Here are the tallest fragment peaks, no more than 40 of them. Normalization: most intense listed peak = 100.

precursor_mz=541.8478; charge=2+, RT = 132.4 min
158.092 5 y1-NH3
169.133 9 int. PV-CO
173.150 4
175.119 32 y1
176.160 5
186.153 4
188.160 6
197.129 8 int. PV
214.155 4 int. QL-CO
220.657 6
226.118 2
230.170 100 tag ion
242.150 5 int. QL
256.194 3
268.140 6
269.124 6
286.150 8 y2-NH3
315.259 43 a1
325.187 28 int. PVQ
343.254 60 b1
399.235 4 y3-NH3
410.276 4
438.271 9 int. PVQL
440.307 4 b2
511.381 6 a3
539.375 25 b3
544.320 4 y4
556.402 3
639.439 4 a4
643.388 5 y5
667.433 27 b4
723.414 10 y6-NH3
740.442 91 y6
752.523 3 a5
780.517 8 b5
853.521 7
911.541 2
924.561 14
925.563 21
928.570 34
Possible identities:
1. [+229.1629]-LPVQLQR (confidence 0.80)
2. [+229.1629]-IPVQLQR (confidence 0.15)
These differ only by I and L, which have the same mass.
Measured neutral mass: 1081.681 Da

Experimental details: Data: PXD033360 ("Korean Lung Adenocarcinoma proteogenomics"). Sample organism: Homo sapiens. Conditions of this sample: material: lung tissue; clinical group: never-smoker lung adenocarcinoma without EGFR or ALK alteration; extract: tryptic peptides, high-pH reversed-phase fraction, global proteome; fraction: 18. Proteolytic enzyme: trypsin. Instrument: Q Exactive; fragmentation: HCD.